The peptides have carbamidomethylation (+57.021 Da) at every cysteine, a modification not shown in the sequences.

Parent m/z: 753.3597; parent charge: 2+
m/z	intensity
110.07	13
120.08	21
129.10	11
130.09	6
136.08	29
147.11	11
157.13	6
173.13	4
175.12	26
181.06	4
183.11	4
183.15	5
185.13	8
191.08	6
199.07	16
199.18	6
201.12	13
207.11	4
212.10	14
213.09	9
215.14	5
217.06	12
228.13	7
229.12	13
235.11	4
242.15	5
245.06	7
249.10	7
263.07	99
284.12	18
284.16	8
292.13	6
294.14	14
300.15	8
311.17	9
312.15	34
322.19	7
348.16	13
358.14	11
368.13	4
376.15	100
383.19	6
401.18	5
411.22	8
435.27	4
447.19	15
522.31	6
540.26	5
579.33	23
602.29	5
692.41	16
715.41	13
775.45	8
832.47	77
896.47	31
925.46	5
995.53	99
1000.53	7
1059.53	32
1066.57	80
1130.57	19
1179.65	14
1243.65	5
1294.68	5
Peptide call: M(ox)DLAYGM(ox)LGSLFR
Confidence in the match: high, 99%
Elemental formula: C66H104N16O20S2 | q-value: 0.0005 | Precursor neutral mass: 1504.705 Da
Annotated peaks: immonium F (120.08) | immonium Y (136.08) | int LA-CO (157.13) | int SL-CO (173.13) | y(1) (175.12) | int SL-H2O (183.11) | int LA (185.13) | b(2)-CH4SO (199.07) | int SL (201.12) | int AY-CO (207.11) | int DL (229.12) | int AY (235.11) | b(2)-H2O (245.06) | b(2) (263.07) | int AYG (292.13) | int DLA (300.15) | b(3)-CH4SO (312.15) | y(2) (322.19) | a(3) (348.16) | b(3)-H2O (358.14) | int YGM(ox) (368.13) | b(3) (376.15) | b(4)-CH4SO (383.19) | y(7)-H2O 2+ (411.22) | y(3) (435.27) | b(4) (447.19) | y(4) (522.31) | y(5) (579.33) | y(6) (692.41) | y(7)-CH4SO (775.45) | y(8)-CH4SO (832.47) | y(8) (896.47) | y(9)-CH4SO (995.53) | y(9) (1059.53) | y(10)-CH4SO (1066.57) | y(10) (1130.57) | y(11)-CH4SO (1179.65) | y(11) (1243.65) | y(12)-CH4SO (1294.68)

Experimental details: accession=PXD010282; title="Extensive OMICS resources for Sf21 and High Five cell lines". Species listed for the study: Spodoptera frugiperda and Trichoplusia ni. Sample details: strain: Sf21; material: cells; extract: tryptic peptides, high pH reversed-phase prefractionated; method: MaxQuant Andromeda peak list, HCD FTMS. Protease: trypsin. Multiply charged fragments may be listed at their singly charged m/z, since the data were charge-deconvoluted.